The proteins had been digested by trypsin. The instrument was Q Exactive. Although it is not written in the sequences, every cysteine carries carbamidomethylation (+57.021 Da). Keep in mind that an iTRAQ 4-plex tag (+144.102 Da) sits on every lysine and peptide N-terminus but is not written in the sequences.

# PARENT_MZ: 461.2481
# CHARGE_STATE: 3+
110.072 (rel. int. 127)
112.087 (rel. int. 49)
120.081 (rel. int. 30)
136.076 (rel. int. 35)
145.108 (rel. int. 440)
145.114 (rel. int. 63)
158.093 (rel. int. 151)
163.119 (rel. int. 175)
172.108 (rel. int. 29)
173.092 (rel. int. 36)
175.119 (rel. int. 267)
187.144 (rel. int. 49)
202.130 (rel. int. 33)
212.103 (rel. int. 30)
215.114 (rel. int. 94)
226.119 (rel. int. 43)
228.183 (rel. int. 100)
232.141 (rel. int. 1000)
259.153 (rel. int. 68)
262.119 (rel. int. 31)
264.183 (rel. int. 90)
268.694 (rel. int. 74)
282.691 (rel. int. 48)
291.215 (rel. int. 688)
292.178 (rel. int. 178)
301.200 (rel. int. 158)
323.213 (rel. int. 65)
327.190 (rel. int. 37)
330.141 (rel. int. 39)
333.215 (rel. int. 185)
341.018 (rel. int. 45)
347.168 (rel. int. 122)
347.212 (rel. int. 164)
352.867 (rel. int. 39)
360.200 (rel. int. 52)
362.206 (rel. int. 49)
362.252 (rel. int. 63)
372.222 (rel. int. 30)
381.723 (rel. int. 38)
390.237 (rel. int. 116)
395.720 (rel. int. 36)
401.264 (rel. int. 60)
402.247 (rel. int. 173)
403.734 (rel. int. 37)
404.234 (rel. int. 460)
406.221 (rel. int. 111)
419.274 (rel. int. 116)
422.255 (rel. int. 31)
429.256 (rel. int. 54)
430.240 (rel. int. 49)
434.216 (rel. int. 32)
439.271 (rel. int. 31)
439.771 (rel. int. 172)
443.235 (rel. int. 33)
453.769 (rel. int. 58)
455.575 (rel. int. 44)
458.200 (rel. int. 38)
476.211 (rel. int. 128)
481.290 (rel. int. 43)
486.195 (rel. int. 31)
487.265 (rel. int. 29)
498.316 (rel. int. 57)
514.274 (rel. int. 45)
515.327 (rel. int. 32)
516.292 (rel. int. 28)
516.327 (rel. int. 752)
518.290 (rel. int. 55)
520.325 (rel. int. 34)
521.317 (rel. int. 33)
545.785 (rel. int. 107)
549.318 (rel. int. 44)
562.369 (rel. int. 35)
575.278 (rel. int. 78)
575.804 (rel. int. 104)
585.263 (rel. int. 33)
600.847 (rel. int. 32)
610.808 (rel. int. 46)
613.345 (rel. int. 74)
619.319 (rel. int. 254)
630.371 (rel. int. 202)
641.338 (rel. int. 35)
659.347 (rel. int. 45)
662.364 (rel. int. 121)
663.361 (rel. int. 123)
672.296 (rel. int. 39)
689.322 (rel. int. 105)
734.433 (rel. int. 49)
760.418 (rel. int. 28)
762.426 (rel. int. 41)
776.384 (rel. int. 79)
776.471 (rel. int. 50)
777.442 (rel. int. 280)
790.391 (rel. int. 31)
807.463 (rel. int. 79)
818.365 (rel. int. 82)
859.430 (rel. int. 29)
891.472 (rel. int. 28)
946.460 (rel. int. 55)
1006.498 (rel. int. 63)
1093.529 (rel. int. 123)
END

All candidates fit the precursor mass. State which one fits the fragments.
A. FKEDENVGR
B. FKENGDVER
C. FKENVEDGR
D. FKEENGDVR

Candidate C. A count of matched b and y ions gives 9 for A, 10 for B, 16 for C and 7 for D.

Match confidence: 0.99
Matched peaks:
imm R-NH3	112.09
imm F	120.08
intact tag	145.11
y1-NH3	158.09
y1	175.12
y2-NH3	215.11
y2	232.14
a1	264.18
b2++	282.69
b1	292.18
y3-NH3	330.14
y3	347.17
b3++	347.21
b4-NH3++	395.72
b4++	404.23
b5++	453.77
precursor-NH3+++	455.58
y4-H2O	458.20
y4	476.21
int(KEN)	516.29
b6++	518.29
y8++	545.79
y5	575.28
b7++	575.80
y6-NH3	672.30
y6	689.32
b4	807.46
y7	818.37